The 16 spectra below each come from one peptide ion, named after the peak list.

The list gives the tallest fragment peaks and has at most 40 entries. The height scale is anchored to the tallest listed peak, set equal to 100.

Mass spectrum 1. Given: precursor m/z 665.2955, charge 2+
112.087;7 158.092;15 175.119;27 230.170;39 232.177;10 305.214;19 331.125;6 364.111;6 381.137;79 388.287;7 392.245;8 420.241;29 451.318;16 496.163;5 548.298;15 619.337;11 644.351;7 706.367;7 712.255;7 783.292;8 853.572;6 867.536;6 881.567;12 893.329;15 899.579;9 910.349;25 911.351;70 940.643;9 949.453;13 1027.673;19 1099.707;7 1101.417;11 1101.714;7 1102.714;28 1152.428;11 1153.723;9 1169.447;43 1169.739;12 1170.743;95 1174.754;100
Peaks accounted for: 112.087 imm. R-NH3 | 158.092 y1-NH3 | 175.119 y1 | 305.214 whole tag | 331.125 int. SQD | 364.111 y3-NH3 | 381.137 y3 | 392.245 a1 | 420.241 b1 | 496.163 y4 | 548.298 b2 | 619.337 b3 | 706.367 b4 | 893.329 y8-NH3 | 910.349 y8 | 949.453 b6
Proposed peptides:
- [+304.2071]-DQASQDC[+45.9877]GR 90%

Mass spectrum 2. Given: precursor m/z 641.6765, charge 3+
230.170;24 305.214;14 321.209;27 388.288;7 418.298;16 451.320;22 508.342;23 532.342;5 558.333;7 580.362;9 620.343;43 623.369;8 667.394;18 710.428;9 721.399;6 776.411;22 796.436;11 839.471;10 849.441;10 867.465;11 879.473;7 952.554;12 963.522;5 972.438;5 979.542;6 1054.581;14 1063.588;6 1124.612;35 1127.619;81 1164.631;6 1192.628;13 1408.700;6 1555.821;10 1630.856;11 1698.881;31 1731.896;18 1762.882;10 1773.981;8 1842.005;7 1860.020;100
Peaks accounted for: 305.214 whole tag | 451.320 y1 | 558.333 b2-NH3 | 580.362 y2 | 620.343 precursor-CH4SO+++ | 667.394 y3 | 710.428 a3 | 721.399 b3-NH3 | 796.436 y4 | 839.471 a4 | 867.465 b4 | 879.473 y5-CH4SO | 963.522 b5-NH3 | 1063.588 b6-CH4SO | 1192.628 b7-CH4SO | 1408.700 b9-CH4SO
Proposed peptides:
- (tmtpro)-RNYELM(ox)ESEK(tmtpro) 99%

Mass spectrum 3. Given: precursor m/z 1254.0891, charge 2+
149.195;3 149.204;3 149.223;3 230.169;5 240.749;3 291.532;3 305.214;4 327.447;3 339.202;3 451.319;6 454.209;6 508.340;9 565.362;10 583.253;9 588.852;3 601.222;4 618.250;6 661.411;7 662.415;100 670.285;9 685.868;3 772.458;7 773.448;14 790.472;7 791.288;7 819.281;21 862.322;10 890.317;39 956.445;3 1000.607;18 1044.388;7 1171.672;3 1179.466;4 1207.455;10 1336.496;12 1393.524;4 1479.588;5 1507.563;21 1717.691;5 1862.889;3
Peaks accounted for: 305.214 whole tag | 339.202 int. PIQ | 451.319 y1 | 454.209 b1 | 508.340 y2 | 565.362 y3 | 583.253 b2 | 618.250 int. PGYEGN | 662.415 y4 | 670.285 b3 | 773.448 y5-NH3 | 790.472 y5 | 791.288 a4 | 819.281 b4 | 862.322 a5 | 890.317 b5 | 1000.607 y7 | 1044.388 b7 | 1171.672 y9 | 1179.466 a8 | 1207.455 b8 | 1336.496 b9 | 1393.524 b10 | 1507.563 b11 | 1717.691 b13
Proposed peptides:
- [+304.2071]-C[+45.9877]ESC[+45.9877]APGYEGNPIQPGGK[+304.2071] 90%

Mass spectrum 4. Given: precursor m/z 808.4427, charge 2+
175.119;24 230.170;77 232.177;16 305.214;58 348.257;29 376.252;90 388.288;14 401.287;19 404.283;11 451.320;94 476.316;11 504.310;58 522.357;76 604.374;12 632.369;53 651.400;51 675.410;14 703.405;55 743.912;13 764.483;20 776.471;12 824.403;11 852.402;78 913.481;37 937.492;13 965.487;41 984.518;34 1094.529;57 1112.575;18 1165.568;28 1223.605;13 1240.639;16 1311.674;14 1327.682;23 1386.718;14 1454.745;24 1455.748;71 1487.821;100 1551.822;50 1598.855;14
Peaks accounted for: 305.214 whole tag | 348.257 a1 | 376.252 b1 | 451.320 y1 | 476.316 a2 | 504.310 b2 | 522.357 y2 | 604.374 a3 | 632.369 b3 | 651.400 y3 | 675.410 a4 | 703.405 b4 | 764.483 y4 | 824.403 a5 | 852.402 b5 | 913.481 y5 | 937.492 a6 | 965.487 b6 | 984.518 y6 | 1094.529 b7 | 1112.575 y7 | 1165.568 b8 | 1223.605 y8-NH3 | 1240.639 y8
Proposed peptides:
- [+304.2071]-AQQAC[+45.9877]IEAK[+304.2071] 90%

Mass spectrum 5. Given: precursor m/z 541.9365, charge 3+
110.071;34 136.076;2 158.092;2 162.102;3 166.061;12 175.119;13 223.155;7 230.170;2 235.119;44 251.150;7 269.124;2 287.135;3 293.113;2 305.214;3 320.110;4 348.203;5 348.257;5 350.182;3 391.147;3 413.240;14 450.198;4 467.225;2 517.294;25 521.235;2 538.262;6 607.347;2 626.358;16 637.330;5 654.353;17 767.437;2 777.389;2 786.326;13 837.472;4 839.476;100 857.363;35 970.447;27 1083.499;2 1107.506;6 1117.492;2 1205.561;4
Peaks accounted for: 110.071 imm. H | 136.076 imm. Y | 158.092 y1-NH3 | 175.119 y1 | 223.155 int. HL-CO | 235.119 int. PH | 251.150 int. HL | 287.135 y2-NH3 | 293.113 int. YE | 305.214 whole tag | 320.110 int. AC[+45.9877]V | 348.203 int. PHL | 391.147 int. AC[+45.9877]VA | 450.198 y3-NH3 | 467.225 y3 | 517.294 b2 | 521.235 y4-NH3 | 538.262 y4 | 626.358 a3 | 637.330 y5 | 654.353 b3 | 767.437 b4 | 786.326 y6 | 857.363 y7 | 970.447 y8 | 1107.506 y9
Proposed peptides:
- [+304.2071]-DPHLAC[+45.9877]VAYER 90%

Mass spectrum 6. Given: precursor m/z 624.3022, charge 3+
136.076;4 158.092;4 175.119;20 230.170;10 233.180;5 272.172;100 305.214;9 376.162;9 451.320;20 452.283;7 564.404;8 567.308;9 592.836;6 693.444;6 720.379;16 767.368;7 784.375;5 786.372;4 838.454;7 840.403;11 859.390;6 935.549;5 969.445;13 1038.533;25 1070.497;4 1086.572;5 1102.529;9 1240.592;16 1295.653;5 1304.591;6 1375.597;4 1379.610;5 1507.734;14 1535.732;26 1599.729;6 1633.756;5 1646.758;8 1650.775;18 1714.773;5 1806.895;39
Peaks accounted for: 158.092 y1-NH3 | 175.119 y1 | 272.172 y2 | 305.214 whole tag | 452.283 b1 | 567.308 b2 | 784.375 y6-NH3 | 838.454 y7-CH4SO | 840.403 b5 | 969.445 b6 | 1038.533 y9-CH4SO | 1070.497 b7 | 1102.529 y9 | 1240.592 y11-CH4SO | 1304.591 y11 | 1535.732 b11-CH4SO | 1599.729 b11
Proposed peptides:
- (tmtpro)-FDSDAETPRM(ox)EPR 99%

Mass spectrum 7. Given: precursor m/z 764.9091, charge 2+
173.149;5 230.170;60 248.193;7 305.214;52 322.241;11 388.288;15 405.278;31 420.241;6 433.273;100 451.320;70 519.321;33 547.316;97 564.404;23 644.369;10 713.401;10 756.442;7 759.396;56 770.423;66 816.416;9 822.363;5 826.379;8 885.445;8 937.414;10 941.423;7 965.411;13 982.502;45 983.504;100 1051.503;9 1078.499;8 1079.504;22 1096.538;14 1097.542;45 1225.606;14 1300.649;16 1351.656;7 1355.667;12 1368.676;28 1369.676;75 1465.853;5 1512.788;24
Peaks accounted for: 305.214 whole tag | 405.278 a1 | 433.273 b1 | 451.320 y1 | 519.321 a2 | 547.316 b2 | 564.404 y2 | 644.369 b3 | 713.401 y3 | 759.396 b4 | 770.423 y4 | 816.416 b5 | 885.445 y5 | 937.414 a6 | 965.411 b6 | 982.502 y6 | 1078.499 b7 | 1096.538 y7
Proposed peptides:
- [+304.2071]-QNPDGC[+45.9877]LK[+304.2071] 90%

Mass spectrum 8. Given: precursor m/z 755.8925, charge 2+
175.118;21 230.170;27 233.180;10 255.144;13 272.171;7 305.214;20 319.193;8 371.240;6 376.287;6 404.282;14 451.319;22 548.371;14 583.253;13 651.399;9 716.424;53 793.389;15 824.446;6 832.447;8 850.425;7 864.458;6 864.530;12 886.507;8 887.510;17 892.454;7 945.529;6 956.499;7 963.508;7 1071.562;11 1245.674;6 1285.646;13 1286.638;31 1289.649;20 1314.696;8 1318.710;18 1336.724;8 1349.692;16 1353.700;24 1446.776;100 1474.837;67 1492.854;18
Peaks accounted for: 175.118 y1 | 255.144 y2-NH3 | 272.171 y2 | 305.214 whole tag | 371.240 y3 | 583.253 b2 | 793.389 b4 | 864.458 a5 | 864.530 y8-CH4SO | 892.454 b5
Proposed peptides:
- [+304.2071]-C[+45.9877]EPIVM[+15.9949]TVPR 90%

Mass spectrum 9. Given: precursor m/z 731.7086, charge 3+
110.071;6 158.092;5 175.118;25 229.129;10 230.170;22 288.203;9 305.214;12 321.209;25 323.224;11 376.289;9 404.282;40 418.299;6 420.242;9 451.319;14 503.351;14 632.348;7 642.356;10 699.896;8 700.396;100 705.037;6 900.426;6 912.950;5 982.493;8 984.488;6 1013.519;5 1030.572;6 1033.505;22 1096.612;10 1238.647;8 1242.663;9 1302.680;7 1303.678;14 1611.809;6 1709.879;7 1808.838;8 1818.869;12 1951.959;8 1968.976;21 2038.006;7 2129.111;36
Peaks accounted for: 158.092 y1-NH3 | 175.118 y1 | 288.203 y2 | 305.214 whole tag | 420.242 b1 | 632.348 y5-CH4SO | 1033.505 y9-CH4SO | 1096.612 b4 | 1611.809 b9 | 1709.879 y12-CH4SO
Proposed peptides:
- (tmtpro)-DEK(tmtpro)DSQGENM(ox)FLR 90%

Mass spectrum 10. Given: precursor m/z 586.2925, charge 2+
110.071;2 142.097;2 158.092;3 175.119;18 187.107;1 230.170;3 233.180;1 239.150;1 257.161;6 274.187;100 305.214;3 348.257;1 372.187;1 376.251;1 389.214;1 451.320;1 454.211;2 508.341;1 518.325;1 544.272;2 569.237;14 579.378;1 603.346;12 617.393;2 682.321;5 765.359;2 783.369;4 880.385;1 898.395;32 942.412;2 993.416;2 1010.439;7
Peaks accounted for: 158.092 y1-NH3 | 175.119 y1 | 257.161 y2-NH3 | 274.187 y2 | 305.214 whole tag | 372.187 y3-NH3 | 389.214 y3 | 454.211 b1 | 569.237 b2 | 603.346 y5 | 682.321 b3 | 765.359 b4-H2O | 783.369 b4 | 880.385 b5-H2O | 898.395 b5
Proposed peptides:
- [+304.2071]-C[+45.9877]DLTDVR 90%

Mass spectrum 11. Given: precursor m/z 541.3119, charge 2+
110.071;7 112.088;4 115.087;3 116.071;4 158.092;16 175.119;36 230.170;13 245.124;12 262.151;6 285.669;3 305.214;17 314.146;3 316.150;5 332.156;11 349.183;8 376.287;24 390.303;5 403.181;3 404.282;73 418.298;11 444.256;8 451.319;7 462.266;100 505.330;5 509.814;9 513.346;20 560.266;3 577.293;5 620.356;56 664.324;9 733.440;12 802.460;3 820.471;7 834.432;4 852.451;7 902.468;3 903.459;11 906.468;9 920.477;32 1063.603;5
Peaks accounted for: 112.088 imm. R-NH3 | 158.092 y1-NH3 | 175.119 y1 | 245.124 y2-NH3 | 262.151 y2 | 305.214 whole tag | 316.150 int. SDL | 332.156 y3-NH3 | 349.183 y3 | 390.303 a1 | 403.181 int. SDLS | 418.298 b1 | 444.256 y4-H2O | 462.266 y4 | 505.330 b2 | 560.266 y5-NH3 | 577.293 y5 | 620.356 b3 | 664.324 y6 | 733.440 b4 | 802.460 b5-H2O | 820.471 b5
Proposed peptides:
- (tmtpro)-LSDLSSR 99%

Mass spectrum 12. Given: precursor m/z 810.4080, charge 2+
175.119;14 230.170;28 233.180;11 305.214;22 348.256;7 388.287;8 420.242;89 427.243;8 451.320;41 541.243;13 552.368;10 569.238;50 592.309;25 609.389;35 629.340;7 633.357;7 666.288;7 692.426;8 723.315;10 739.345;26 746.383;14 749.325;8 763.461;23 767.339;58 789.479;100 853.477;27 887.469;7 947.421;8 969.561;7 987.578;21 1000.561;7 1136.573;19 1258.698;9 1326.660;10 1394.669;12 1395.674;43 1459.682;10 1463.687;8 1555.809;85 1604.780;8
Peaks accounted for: 305.214 whole tag | 420.242 b1 | 427.243 y5++ | 451.320 y1 | 541.243 a2 | 552.368 y2 | 569.238 b2 | 609.389 y3 | 666.288 b3 | 692.426 y4-CH4SO | 739.345 a4 | 749.325 b4-H2O | 767.339 b4 | 789.479 y5-CH4SO | 853.477 y5 | 987.578 y7-CH4SO | 1136.573 y8-CH4SO
Proposed peptides:
- [+304.2071]-DC[+45.9877]PTPM[+15.9949]GTK[+304.2071] 90%

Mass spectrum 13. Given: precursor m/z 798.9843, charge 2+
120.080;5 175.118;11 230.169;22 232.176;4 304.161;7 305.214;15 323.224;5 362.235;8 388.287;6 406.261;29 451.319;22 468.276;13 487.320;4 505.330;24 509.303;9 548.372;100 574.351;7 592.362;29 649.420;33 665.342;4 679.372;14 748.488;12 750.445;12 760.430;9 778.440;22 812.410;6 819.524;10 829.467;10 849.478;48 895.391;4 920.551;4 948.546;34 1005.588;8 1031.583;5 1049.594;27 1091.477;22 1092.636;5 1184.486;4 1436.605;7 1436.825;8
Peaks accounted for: 305.214 whole tag | 406.261 b1 | 451.319 y1 | 487.320 b2-H2O | 505.330 b2 | 548.372 y2 | 574.351 b3-H2O | 592.362 b3 | 649.420 y3 | 748.488 y4 | 750.445 a4 | 760.430 b4-H2O | 778.440 b4 | 819.524 y5 | 849.478 b5 | 920.551 a6 | 948.546 b6 | 1031.583 b7-H2O | 1049.594 b7 | 1092.636 y7
Proposed peptides:
- (tmtpro)-TVSWAVTPK(tmtpro) 99%

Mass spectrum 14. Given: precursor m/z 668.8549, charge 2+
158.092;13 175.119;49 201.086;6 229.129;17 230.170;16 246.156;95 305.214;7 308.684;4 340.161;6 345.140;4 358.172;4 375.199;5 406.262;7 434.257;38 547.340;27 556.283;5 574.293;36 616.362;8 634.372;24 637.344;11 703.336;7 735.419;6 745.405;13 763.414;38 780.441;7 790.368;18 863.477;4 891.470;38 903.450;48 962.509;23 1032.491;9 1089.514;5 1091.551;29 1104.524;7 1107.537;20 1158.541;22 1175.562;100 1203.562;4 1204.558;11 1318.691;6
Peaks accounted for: 158.092 y1-NH3 | 175.119 y1 | 201.086 int. AE | 229.129 y2-NH3 | 246.156 y2 | 305.214 whole tag | 345.140 int. SEQ | 358.172 y3-NH3 | 375.199 y3 | 406.262 a1 | 434.257 b1 | 547.340 b2 | 556.283 y5-H2O | 574.293 y5 | 616.362 b3-H2O | 634.372 b3 | 703.336 y6 | 735.419 a4 | 745.405 b4-H2O | 763.414 b4 | 790.368 y7 | 863.477 a5 | 891.470 b5 | 903.450 y8 | 962.509 b6 | 1091.551 b7
Proposed peptides:
- (tmtpro)-ELSEQAEAR 99%

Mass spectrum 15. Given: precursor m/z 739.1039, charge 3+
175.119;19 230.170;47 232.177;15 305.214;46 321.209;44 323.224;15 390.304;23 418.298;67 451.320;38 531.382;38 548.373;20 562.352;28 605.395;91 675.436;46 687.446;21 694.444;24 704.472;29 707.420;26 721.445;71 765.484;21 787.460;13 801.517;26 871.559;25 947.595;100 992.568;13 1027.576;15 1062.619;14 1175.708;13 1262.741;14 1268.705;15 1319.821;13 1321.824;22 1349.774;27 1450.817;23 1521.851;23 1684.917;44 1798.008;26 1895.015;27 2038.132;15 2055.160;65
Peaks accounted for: 175.119 y1 | 305.214 whole tag | 390.304 a1 | 418.298 b1 | 531.382 b2 | 687.446 y3-NH3 | 694.444 b3 | 704.472 y3 | 765.484 b4 | 947.595 y6 | 1062.619 y7 | 1175.708 y8 | 1262.741 y9 | 1268.705 b9 | 1349.774 y10 | 1450.817 y11 | 1521.851 y12 | 1684.917 y13 | 1798.008 y14
Proposed peptides:
- (tmtpro)-LIYATSSLDSGVPK(tmtpro)R 99%

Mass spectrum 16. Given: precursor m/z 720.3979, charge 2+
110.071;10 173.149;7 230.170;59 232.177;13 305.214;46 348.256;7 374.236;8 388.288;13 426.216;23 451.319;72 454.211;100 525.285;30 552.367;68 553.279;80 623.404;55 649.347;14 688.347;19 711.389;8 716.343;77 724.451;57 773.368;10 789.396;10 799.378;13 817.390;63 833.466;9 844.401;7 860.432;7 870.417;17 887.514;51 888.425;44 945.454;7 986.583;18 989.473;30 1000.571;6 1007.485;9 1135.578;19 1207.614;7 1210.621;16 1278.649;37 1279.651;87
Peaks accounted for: 305.214 whole tag | 426.216 a1 | 451.319 y1 | 454.211 b1 | 525.285 a2 | 552.367 y2 | 553.279 b2 | 623.404 y3 | 688.347 a3 | 711.389 precursor-H2O++ | 716.343 b3 | 724.451 y4 | 789.396 a4 | 799.378 b4-H2O | 817.390 b4 | 860.432 a5 | 870.417 b5-H2O | 887.514 y5 | 888.425 b5 | 986.583 y6 | 989.473 b6
Proposed peptides:
- [+304.2071]-C[+45.9877]VYTATK[+304.2071] 90%

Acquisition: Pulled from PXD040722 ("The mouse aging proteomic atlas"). Sample: Mus musculus. Protease: trypsin. Instrument = Orbitrap Fusion Lumos.